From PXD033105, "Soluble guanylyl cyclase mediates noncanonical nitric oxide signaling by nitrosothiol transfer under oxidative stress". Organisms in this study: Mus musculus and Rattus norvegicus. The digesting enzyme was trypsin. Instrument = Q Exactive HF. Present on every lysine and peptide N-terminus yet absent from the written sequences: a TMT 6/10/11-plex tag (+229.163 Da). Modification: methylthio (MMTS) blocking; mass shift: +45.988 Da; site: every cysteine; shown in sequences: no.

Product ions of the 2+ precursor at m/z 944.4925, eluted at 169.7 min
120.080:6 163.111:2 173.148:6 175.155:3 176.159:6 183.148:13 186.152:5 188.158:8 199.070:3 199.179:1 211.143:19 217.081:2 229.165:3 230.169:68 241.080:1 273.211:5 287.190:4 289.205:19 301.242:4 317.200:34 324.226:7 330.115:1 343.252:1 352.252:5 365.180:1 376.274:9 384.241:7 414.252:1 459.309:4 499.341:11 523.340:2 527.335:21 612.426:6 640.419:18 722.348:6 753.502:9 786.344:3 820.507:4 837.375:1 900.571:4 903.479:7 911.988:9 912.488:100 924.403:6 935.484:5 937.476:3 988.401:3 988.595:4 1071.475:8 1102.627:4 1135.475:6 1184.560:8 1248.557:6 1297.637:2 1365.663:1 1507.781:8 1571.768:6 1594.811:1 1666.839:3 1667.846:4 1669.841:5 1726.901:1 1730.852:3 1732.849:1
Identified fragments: imm(F) 120.08, whole tag 230.17, a1 289.21, b1 317.20, int. PLI 324.23, y1 376.27, b2 414.25, y2-CH4SO 459.31, a3 499.34, b3 527.34, a4 612.43, b4 640.42, y4-CH4SO 722.35, b5 753.50, y4 786.34, y5-CH4SO 837.38, b6 900.57, p-CH4SO^2+ 912.49, y6-CH4SO 924.40, p-H2O^2+ 935.48, y6 988.40, y7-CH4SO 1071.48, b8 1102.63, y7 1135.48, y8-CH4SO 1184.56, y8 1248.56, y9-CH4SO 1297.64, b10 1365.66, y11-CH4SO 1507.78, y11 1571.77
Best hit: SPLIIFSDCNM[+15.9949]K (confidence 99%)
Chemical formula: C77[13C]8H140N16[15N]2O23S3
Backbone bonds with an ion: 9 of 11
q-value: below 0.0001
Order not fixed by the main ion series: S7-D8, C9-N10